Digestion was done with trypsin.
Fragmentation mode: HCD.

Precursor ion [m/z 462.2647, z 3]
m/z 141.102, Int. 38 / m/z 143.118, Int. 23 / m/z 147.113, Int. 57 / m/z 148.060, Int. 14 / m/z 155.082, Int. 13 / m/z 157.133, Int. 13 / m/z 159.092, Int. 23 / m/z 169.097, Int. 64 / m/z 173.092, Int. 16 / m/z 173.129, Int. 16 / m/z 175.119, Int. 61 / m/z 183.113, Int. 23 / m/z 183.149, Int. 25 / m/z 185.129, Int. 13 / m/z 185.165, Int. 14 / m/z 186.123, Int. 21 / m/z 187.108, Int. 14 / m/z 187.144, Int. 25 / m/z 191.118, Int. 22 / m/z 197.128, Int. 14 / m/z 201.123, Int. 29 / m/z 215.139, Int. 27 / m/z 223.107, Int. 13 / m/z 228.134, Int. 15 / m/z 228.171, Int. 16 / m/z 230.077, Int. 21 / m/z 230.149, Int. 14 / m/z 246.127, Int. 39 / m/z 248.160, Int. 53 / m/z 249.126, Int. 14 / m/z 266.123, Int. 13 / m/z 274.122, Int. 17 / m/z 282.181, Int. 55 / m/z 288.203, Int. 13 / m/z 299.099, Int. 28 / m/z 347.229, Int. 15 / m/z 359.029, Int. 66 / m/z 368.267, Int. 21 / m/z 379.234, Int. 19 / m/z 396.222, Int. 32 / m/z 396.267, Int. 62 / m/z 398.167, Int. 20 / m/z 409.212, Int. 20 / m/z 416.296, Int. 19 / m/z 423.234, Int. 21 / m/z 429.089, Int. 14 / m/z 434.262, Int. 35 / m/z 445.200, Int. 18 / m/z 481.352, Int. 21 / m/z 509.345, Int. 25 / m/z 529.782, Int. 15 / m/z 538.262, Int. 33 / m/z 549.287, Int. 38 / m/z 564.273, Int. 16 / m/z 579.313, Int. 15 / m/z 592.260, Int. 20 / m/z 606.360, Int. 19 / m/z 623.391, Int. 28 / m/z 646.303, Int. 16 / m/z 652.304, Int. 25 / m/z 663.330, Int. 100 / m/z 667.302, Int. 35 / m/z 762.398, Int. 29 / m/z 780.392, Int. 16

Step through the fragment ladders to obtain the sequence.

The 3+ precursor at m/z 462.2647 corresponds to a neutral mass of 1383.772 Da.

The y series is read from the C-terminus and starts from water plus a proton (19.018):
y1 147.113: +128.095 = K
y2 248.160: +101.047 = T
y3 347.229: +99.069 = V
y4 434.262: +87.033 = S
y5 549.287: +115.025 = D
y6 663.330: +114.043 = N
y7 762.398: +99.068 = V
Final y -> MH+: 622.38 = an unassigned stretch

The b series goes from the N-terminus, and its starting value is a proton (1.007):
b2 228.171: +227.164 = a gap, perhaps K + V
b 509.345: +281.174 = an unassigned stretch
b 623.391: +114.046 = N

These steps get as far as <gap 227.164><gap 281.174>NVNDSVTK, leaving the gaps open.

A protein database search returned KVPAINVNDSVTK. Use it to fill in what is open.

- KV: calculated 227.163, observed 227.164
- PAI: calculated 281.174, observed 281.174
The whole peptide comes to 1383.772 Da, against 1383.772 measured.

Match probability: 0.99
Assignments: 147.11 y1; 228.17 b2; 230.15 y2-18; 248.16 y2; 282.18 internal PAI; 347.23 y3; 379.23 b4-17; 396.22 internal PAIN; 434.26 y4; 481.35 a5; 509.35 b5; 549.29 y5; 579.31 y11(2+); 606.36 b6-17; 623.39 b6; 646.30 y6-17; 663.33 y6; 762.40 y7